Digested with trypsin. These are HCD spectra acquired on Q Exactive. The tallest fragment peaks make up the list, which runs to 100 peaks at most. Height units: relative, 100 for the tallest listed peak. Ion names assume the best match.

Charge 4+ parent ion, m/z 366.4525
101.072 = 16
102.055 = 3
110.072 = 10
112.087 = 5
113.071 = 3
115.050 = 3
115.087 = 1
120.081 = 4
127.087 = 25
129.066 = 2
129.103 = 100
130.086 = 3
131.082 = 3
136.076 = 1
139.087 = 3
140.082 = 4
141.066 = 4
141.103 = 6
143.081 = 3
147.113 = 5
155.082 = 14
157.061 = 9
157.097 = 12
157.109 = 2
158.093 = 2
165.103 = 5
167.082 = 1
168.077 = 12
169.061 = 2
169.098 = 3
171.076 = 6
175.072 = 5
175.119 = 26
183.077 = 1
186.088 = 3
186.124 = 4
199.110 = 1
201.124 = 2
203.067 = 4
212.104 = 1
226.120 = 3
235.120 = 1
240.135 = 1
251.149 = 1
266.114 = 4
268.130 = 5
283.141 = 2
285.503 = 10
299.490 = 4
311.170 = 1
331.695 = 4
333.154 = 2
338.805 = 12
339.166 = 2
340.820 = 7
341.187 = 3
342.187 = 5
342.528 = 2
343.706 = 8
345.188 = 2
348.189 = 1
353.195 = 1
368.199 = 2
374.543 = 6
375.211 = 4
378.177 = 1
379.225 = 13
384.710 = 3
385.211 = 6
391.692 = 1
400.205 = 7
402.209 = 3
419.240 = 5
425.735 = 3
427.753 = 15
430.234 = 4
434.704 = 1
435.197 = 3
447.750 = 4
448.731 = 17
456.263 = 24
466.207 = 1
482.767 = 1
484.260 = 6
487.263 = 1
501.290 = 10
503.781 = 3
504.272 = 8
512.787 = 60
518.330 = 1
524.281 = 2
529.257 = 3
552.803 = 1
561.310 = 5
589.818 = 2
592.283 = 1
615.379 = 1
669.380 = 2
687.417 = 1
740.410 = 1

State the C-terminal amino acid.
That is arginine (R).

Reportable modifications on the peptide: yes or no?
Yes, specifically oxidation on P6 and oxidation on P12.

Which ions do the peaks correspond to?
101.072 = immonium Q, 112.087 = immonium R-NH3, 127.087 = internal GP-CO, 129.066 = internal AG, 129.103 = a2, 130.086 = y3+++, 139.087 = b2-H2O, 141.103 = internal PA-CO, 143.081 = internal P(ox)G-CO, 155.082 = internal GP, 157.097 = b2, 157.109 = y1-H2O, 158.093 = y1-NH3, 169.098 = internal PA, 171.076 = internal P(ox)G, 175.119 = y1, 186.088 = internal QG, 186.124 = internal GK, 226.120 = internal GPA, 251.149 = y4++, 268.130 = b3-NH3, 283.141 = internal QGP, 285.503 = y8+++, 339.166 = internal P(ox)GPA, 343.706 = y6++, 374.543 = y11+++, 379.225 = y7++, 419.240 = y8-NH3++, 427.753 = y8++, 430.234 = b14+++, 447.750 = y9-NH3++, 456.263 = y9++, 484.260 = y4-NH3, 501.290 = y4, 504.272 = y10-NH3++, 512.787 = y10++, 524.281 = internal P(ox)GPAGK, 552.803 = y11-NH3++, 561.310 = y11++, 589.818 = y12++, 669.380 = y6-NH3, 740.410 = y7-NH3

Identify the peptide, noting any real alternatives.
GVQGPP(ox)GPAGKP(ox)GRR - 90%

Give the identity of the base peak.
At m/z 129.103: a2, corresponding to the first 2 residues (GV), charge 1+, minus CO.

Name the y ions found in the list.
y1, y3, y4, y6, y7, y8, y9, y10, y11 and y12.

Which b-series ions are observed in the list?
b2 and b14.

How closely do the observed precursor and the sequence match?
From the calculated m/z, 366.4523, an error of +0.6 ppm follows.